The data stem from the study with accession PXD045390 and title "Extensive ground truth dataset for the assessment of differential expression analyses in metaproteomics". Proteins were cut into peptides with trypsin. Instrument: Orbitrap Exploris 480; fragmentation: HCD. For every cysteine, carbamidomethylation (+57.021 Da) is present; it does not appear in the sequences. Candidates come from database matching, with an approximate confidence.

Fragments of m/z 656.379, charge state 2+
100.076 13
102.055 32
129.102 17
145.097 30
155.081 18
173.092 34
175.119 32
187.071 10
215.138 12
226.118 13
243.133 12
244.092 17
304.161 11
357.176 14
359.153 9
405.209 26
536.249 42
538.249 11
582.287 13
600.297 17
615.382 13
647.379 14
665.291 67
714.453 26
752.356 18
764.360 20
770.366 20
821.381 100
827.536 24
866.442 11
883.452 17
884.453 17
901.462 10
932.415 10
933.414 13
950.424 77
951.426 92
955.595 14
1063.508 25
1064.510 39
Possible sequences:
* QDLQIVDLVLR - probable
Modifications: none
Molecular formula: C58H102N16O18
Backbone bonds with an ion: 6 of 10
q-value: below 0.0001
Observed mass: 1310.743 Da
Order taken from the database: Q1-D2, D7-L10
Peak identities: 175.119 = y1, 615.382 = y5, 714.453 = y6, 827.536 = y7, 955.595 = y8, 244.092 = b2, 357.176 = b3, 647.379 = parent-H2O²⁺
Further peaks fit a co-eluting peptide: ATADAGLSTLIEGVEMTER/3 at m/z 655.32, with 173.092 = b2, 304.161 = y2, 359.153 = b4, 405.209 = y3, 536.249 = y4, 600.297 = b7, 665.291 = y5, 764.360 = y6, 821.381 = y7, 901.462 = b10, 950.424 = y8, 1063.508 = y9